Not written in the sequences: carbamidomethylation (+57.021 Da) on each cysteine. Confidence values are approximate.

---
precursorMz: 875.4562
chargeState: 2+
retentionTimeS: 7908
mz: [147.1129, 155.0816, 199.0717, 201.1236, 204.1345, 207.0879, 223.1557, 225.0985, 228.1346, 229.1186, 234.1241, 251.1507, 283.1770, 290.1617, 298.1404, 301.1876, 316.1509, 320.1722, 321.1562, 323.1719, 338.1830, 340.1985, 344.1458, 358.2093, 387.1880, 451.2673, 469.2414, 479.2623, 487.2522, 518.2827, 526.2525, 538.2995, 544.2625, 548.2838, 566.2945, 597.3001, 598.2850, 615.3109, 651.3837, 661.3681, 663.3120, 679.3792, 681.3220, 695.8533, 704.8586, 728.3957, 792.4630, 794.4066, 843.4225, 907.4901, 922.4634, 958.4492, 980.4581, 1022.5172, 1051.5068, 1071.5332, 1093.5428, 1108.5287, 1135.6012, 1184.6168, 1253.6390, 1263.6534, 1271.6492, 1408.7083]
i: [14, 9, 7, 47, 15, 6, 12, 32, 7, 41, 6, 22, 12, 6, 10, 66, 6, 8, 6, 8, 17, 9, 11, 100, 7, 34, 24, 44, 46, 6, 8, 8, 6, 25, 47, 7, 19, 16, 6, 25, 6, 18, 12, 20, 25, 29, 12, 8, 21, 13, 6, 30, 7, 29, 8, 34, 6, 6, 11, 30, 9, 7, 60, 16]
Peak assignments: 147.1129 (y1 +K) | 204.1345 (y2 +G) | 301.1876 (y3 +P) | 358.2093 (y4 +G) | 487.2522 (y5 +E) | 615.3109 (y6 +Q) | 728.3957 (y7 +L) | 843.4225 (y8 +D) | 958.4492 (y9 +D) | 1071.5332 (y10 +L) | 1184.6168 (y11 +L) | 1271.6492 (y12 +S) | 1408.7083 (y13 +H) | 704.8586 (y13^2) | 229.1186 (b2 +DL) | 479.2623 (b4 +LH) | 566.2945 (b5 +S) | 679.3792 (b6 +L) | 792.4630 (b7 +L) | 907.4901 (b8 +D) | 1022.5172 (b9 +D) | 1135.6012 (b10 +L) | 1263.6534 (b11 +Q) | 283.1770 (y3-18) | 340.1985 (y4-18) | 469.2414 (y5-18) | 597.3001 (y6-18) | 598.2850 (y6-17) | 1253.6390 (y12-18) | 695.8533 (y13-18^2) | 548.2838 (b5-18) | 661.3681 (b6-18) | 201.1236 (a2) | 451.2673 (a4) | 538.2995 (a5) | 651.3837 (a6) | 155.0816 (internal GP) | 207.0879 (internal HS-18) | 223.1557 (internal LH-28) | 225.0985 (internal HS) | 251.1507 (internal LH) | 320.1722 (internal LHS-18) | 338.1830 (internal LHS) | 344.1458 (internal LDD)
Proposed sequence: DLLHSLLDDLQEGPGK (secure)
Modified residues: none | Elemental formula: C76H124N20O27 | Theoretical neutral mass: 1748.8945 Da | Mass error: +1.9 ppm | Explained intensity: 88% | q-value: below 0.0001 | Observed mass: 1748.898 Da

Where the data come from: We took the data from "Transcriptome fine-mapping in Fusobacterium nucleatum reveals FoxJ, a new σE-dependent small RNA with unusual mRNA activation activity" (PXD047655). The sample was prepared from Fusobacterium nucleatum subsp. nucleatum ATCC 23726. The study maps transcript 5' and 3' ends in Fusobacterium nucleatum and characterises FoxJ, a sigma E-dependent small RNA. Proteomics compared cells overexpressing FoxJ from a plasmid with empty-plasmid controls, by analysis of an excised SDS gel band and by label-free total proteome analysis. Sample details: strain: ATCC 23726; material: cells; genome: NZ_CP028109.1. Cleaved with trypsin. Precursors were fragmented using HCD; instrument: Orbitrap Fusion.